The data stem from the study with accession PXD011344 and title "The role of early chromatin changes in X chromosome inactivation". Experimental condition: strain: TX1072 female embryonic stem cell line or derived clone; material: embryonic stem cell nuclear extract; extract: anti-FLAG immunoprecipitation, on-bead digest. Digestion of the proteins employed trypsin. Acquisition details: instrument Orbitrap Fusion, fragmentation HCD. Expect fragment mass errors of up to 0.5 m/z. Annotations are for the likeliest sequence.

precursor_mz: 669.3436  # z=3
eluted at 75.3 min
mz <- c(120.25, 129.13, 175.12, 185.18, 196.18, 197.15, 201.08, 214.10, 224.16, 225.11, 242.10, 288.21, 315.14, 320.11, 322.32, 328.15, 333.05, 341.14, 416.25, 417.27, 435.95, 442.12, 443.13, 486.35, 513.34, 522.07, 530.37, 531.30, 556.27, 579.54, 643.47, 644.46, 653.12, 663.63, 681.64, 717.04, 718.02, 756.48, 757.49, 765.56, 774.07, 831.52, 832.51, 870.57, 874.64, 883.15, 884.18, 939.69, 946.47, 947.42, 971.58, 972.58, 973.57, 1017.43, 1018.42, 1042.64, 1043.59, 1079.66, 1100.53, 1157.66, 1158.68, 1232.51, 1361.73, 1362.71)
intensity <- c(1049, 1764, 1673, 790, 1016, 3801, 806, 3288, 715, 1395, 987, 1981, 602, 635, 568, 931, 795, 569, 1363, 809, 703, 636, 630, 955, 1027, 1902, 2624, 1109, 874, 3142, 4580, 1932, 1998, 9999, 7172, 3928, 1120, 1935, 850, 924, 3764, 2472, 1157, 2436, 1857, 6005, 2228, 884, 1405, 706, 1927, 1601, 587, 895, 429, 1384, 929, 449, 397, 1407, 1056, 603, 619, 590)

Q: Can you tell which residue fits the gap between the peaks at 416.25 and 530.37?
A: The gap amounts to 114.12; the matching residue is asparagine (N) at residue mass 114.04.

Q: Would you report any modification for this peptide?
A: No, none.

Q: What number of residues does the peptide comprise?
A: Residues: 18.

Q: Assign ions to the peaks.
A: 175.12 y1 | 288.21 y2 | 416.25 y3 | 530.37 y4 | 643.47 y5 | 322.32 y5^2+ | 756.48 y6 | 870.57 y7 | 971.58 y8 | 486.35 y8^2+ | 1042.64 y9 | 522.07 y9^2+ | 1157.66 y10 | 579.54 y10^2+ | 653.12 y11^2+ | 1361.73 y12 | 681.64 y12^2+ | 717.04 y13^2+ | 774.07 y14^2+ | 831.52 y15^2+ | 883.15 y16^2+ | 939.69 y17^2+ | 242.10 b2 | 224.16 b2-H2O | 225.11 b2-NH3 | 328.15 b3-NH3 | 442.12 b4-H2O | 556.27 b5-H2O | 1017.43 b10-H2O | 1232.51 b12-H2O | 214.10 a2 | 663.63 p-H2O^3+ | 531.30 y4 M+1 | 644.46 y5 M+1 | 757.49 y6 M+1 | 1043.59 y9 M+1 | 1158.68 y10 M+1 | 1362.71 y12 M+1

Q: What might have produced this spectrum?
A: {"QLCDNAGFDATNILNKLR": "confident"}

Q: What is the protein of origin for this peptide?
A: T-complex protein 1 subunit eta (Cct7, P80313), residues 448 to 465.

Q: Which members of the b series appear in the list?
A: b2.

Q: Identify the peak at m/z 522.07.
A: Ion: y9^2+. m/z: 522.07. Corresponds to the last 9 residues (ATNILNKLR), charge 2+.